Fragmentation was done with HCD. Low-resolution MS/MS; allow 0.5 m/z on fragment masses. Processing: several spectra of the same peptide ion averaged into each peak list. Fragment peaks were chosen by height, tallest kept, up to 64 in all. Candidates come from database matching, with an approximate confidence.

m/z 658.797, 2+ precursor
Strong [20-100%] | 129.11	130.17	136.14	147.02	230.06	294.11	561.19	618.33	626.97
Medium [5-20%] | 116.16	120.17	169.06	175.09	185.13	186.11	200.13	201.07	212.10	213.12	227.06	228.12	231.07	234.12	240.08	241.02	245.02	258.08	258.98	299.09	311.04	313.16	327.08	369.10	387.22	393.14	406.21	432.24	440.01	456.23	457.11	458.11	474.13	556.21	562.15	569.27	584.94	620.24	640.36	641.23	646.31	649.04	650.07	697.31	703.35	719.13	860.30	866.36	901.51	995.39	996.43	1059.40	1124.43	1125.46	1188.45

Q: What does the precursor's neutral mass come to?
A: 1315.579 Da, where the mass equals 2 times (m/z − 1.00728).

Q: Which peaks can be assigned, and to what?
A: y1 +K at 147.02, y2 +M(+15.99) at 294.11, y3 +Y at 457.11, y4 +Y at 620.24, y7 +EFY at 1059.40, y8 +E at 1188.45, b2 +KE at 258.08, b3 +E at 387.22, b5 +FY at 697.31, b6 +Y at 860.30, y1-H2O at 129.11, b2-H2O at 240.08, b3-H2O at 369.10, a2 at 230.06, a7 at 995.39, immonium Y at 136.14

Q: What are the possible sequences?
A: KEEFYYYM(+15.99)K 0.99

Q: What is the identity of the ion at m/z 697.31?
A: m/z 697.31: b5, the first 5 residues (KEEFY), charge 1+.